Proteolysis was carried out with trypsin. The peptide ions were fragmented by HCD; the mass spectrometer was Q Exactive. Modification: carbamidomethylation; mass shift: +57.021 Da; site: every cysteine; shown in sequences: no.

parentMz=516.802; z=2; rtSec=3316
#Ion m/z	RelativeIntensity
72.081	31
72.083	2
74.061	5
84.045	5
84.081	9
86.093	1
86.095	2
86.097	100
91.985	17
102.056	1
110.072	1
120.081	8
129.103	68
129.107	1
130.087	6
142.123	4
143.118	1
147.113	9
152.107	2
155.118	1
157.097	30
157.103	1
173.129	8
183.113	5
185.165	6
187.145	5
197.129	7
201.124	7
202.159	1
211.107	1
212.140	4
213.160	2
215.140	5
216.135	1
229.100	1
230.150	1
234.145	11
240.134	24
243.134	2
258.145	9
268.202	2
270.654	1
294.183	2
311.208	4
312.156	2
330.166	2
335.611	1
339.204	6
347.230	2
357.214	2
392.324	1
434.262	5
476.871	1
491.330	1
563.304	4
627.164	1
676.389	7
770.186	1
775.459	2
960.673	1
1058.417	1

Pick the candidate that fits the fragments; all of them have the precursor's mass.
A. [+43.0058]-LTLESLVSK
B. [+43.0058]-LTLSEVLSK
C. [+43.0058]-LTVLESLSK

C. Count the b and y ions that match: 5 for A, 6 for B and 10 for C.

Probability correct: 0.90
What each peak is: 147.113 (y1 +K); 234.145 (y2 +S); 347.230 (y3 +L); 434.262 (y4 +S); 563.304 (y5 +E); 676.389 (y6 +L); 775.459 (y7 +V); 157.097 (b1 +[+43.0058]-L); 258.145 (b2 +T); 357.214 (b3 +V); 130.087 (y1-17); 216.135 (y2-18); 240.134 (b2-18); 339.204 (b3-18); 129.103 (a1); 230.150 (a2); 173.129 (internal TV-28); 183.113 (internal TV-18); 185.165 (internal VL-28); 201.124 (internal TV); 213.160 (internal VL); 215.140 (internal LE-28); 243.134 (internal LE); 312.156 (internal LES-18); 330.166 (internal LES); 72.081 (Imm-V); 74.061 (Imm-T); 84.045 (Imm-E-18); 84.081 (Imm-K-17); 86.097 (Imm-L/I); 102.056 (Imm-E)